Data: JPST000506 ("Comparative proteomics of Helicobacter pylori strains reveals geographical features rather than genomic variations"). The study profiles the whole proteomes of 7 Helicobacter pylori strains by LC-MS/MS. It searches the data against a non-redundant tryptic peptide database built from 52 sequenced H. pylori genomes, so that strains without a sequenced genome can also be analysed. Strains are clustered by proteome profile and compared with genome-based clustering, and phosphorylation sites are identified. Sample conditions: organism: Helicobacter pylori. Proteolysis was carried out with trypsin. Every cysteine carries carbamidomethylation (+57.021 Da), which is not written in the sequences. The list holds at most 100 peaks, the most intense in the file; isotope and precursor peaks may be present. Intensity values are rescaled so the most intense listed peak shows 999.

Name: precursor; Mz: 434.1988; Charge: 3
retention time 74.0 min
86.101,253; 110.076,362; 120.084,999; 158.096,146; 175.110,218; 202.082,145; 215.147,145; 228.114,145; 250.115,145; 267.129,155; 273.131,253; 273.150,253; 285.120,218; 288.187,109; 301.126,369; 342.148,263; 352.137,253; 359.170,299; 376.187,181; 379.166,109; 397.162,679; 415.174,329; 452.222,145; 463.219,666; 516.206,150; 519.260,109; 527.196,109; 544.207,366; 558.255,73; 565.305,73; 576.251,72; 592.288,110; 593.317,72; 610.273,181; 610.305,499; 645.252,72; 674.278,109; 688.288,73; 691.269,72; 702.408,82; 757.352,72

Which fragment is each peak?
273.13 -> a2; 301.13 -> b2; 359.17 -> y3-NH3; 376.19 -> y3; 397.16 -> b3-H2O; 415.17 -> b3; 463.22 -> y4; 544.21 -> b4; 592.29 -> y5-H2O; 691.27 -> b5; 757.35 -> y6

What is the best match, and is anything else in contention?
{"HYNEFFSNSR": 0.99}

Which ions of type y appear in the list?
y3, y4 and y6.